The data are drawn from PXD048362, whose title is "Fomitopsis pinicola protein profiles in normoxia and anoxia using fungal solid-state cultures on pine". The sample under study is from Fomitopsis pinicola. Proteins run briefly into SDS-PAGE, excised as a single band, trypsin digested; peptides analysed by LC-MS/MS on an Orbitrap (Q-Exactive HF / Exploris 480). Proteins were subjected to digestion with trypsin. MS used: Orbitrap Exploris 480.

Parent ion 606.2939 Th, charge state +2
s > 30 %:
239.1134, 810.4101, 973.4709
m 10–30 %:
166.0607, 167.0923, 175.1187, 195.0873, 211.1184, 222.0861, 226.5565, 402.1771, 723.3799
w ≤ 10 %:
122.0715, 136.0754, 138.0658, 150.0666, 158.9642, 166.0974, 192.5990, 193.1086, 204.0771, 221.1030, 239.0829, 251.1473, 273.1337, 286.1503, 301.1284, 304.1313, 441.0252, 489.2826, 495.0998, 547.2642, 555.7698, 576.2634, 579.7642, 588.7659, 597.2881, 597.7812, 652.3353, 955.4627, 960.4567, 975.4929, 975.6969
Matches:
#1 THYSAYSVQR [confident, 99%]
Modified residues: none | Elemental formula: C53H78N16O17 | Theoretical neutral mass: 1210.5731 Da | Mass error: +0.1 ppm | Share of listed intensity explained: 69%
Marked peaks:
136.0754	Imm-Y
175.1187	y1
211.1184	a2
221.1030	b2-H2O
239.1134	b2
273.1337	int. HY-CO
286.1503	y2-NH3
301.1284	int. HY
402.1771	b3
489.2826	y4
555.7698	y9++
597.2881	p-H2O++
597.7812	p-NH3++
652.3353	y5
723.3799	y6
810.4101	y7
955.4627	y8-H2O
973.4709	y8